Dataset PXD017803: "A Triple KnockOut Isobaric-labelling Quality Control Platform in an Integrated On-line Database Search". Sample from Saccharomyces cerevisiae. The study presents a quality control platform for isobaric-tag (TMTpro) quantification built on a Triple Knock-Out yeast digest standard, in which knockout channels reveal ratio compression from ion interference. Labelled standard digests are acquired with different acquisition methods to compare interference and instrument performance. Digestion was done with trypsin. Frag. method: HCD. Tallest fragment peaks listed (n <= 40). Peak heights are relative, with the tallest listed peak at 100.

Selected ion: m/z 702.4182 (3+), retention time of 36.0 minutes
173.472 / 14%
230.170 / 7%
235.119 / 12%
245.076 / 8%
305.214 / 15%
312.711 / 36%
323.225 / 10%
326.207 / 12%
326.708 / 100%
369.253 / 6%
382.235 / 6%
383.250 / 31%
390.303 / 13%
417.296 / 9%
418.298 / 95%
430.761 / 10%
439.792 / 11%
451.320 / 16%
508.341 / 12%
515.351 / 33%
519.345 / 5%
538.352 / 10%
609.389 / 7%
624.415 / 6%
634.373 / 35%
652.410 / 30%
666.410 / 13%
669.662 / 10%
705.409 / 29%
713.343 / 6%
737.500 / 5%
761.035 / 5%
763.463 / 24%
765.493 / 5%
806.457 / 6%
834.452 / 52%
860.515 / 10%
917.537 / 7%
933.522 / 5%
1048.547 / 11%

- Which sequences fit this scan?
  [iTRAQ8plex]-LPHLLFYGPPGTGK[iTRAQ8plex] 99%

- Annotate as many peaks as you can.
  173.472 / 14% [n/a]
230.170 / 7% [n/a]
235.119 / 12% [internal PH]
245.076 / 8% [n/a]
305.214 / 15% [intact tag]
312.711 / 36% [n/a]
323.225 / 10% [n/a]
326.207 / 12% [n/a]
326.708 / 100% [b3 2+]
369.253 / 6% [n/a]
382.235 / 6% [y5 2+]
383.250 / 31% [b4 2+]
390.303 / 13% [a1]
417.296 / 9% [n/a]
418.298 / 95% [b1]
430.761 / 10% [y6 2+]
439.792 / 11% [b5 2+]
451.320 / 16% [y1]
508.341 / 12% [y2]
515.351 / 33% [b2]
519.345 / 5% [n/a]
538.352 / 10% [n/a]
609.389 / 7% [y3]
624.415 / 6% [a3]
634.373 / 35% [n/a]
652.410 / 30% [b3]
666.410 / 13% [y4]
669.662 / 10% [n/a]
705.409 / 29% [n/a]
713.343 / 6% [n/a]
737.500 / 5% [a4]
761.035 / 5% [n/a]
763.463 / 24% [y5]
765.493 / 5% [b4]
806.457 / 6% [n/a]
834.452 / 52% [n/a]
860.515 / 10% [y6]
917.537 / 7% [y7]
933.522 / 5% [n/a]
1048.547 / 11% [n/a]

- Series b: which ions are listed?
  b1, b2, b3, b4 and b5.